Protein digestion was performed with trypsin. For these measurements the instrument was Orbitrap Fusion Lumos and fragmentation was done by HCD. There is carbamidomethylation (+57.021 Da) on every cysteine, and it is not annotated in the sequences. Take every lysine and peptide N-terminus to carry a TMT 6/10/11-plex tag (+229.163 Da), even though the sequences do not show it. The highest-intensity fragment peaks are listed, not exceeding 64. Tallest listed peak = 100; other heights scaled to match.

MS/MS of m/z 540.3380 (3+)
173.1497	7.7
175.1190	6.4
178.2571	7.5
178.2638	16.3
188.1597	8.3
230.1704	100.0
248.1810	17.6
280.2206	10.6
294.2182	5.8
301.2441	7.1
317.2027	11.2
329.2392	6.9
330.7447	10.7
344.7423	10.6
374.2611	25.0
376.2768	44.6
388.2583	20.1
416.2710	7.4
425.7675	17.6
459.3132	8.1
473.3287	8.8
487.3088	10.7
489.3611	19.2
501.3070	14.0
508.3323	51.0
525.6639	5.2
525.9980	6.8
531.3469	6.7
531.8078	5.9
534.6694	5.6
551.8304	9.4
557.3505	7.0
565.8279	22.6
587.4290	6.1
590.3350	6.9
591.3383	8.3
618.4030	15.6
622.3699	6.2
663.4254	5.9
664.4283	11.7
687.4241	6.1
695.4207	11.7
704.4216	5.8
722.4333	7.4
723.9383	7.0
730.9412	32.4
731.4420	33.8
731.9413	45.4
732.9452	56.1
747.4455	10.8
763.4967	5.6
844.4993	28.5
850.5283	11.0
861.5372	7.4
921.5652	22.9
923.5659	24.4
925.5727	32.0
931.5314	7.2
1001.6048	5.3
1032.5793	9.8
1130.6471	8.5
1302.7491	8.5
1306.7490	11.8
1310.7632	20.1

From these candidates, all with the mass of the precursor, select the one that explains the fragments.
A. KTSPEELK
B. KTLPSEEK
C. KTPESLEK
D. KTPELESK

A: KTSPEELK.

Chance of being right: 0.99
Fragment assignments: tag ion = 230.1704; b1++ = 294.2182; b2++ = 344.7423; y1 = 376.2768; b3++ = 388.2583; y2 = 489.3611; b5++ = 501.3070; b6++ = 565.8279; b1 = 587.4290; y3 = 618.4030; b7++ = 622.3699; y4 = 747.4455; y5 = 844.4993; y6 = 931.5314; b5 = 1001.6048; y7 = 1032.5793; b6 = 1130.6471